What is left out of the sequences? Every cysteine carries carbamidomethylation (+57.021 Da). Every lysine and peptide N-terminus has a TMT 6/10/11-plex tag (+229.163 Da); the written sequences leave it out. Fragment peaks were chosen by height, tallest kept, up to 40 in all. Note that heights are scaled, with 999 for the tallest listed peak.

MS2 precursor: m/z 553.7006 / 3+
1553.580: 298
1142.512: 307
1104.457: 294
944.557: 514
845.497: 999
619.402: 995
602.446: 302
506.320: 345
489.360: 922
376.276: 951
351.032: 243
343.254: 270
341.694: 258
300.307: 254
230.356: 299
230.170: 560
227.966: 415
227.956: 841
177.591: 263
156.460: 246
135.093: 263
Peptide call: IYIPEVLLLK
Est. probability: 99%
Molecular formula: C76[13C]8H141N13[15N]2O18; Theoretical neutral mass: 1658.0788 Da; Intensity explained: 60%; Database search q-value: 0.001
Matched peaks: 845.497 is b5+, 619.402 is b3+, 376.276 is y1+, 489.360 is y2+, 230.170 is tag ion, 944.557 is b6+, 506.320 is b2+, 602.446 is y3+, 343.254 is b1+

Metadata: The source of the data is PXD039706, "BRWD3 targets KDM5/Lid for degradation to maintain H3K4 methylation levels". The specimen is from Drosophila melanogaster. Sample details: material: embryos; time: 18-24 h after egg laying; extract: anti-HA immunoprecipitation; mixed conditions: BRWD3-HA IP and Oregon-R control IP, 3 replicates each. Proteins were subjected to digestion with trypsin. Acquisition: HCD on Orbitrap Fusion.